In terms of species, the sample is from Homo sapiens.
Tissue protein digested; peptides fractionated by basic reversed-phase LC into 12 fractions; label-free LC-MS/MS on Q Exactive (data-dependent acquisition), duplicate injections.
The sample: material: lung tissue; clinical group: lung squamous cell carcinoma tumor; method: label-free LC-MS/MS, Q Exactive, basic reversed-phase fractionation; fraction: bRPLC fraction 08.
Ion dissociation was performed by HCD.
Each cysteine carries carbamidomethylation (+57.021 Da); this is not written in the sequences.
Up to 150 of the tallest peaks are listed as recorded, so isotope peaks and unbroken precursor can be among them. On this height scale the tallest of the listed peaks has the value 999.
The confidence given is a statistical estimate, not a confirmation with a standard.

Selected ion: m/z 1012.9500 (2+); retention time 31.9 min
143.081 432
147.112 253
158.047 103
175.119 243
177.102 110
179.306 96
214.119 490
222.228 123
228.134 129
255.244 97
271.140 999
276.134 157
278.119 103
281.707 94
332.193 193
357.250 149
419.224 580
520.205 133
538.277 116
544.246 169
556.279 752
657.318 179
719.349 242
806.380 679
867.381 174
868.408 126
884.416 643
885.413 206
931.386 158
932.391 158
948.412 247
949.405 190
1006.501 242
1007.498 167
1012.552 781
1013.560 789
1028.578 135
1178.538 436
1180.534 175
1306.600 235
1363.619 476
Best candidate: (+43.01)-VAGFEDGGAGDSLSYHSGQK
Posterior probability: 0.99
Elemental formula: C85H125N25O33
Precursor mass error: -0.8 ppm
From protein: Microfibril-associated glycoprotein 4 (MFAP4, P55083)
Residues: 165-184
Neutral mass: 2023.885 Da
Peak labels: 271.140 b3, 556.279 y5, 806.380 y7, 419.224 y4, 214.119 b2, 1363.619 y14, 1178.538 y11, 143.081 b1, 147.112 y1, 719.349 y6, 1006.501 y9, 1306.600 y13, 332.193 y3, 1007.498 y9 M+1, 931.386 b19-NH3^2, 276.134 int(AGF), 538.277 y5-H2O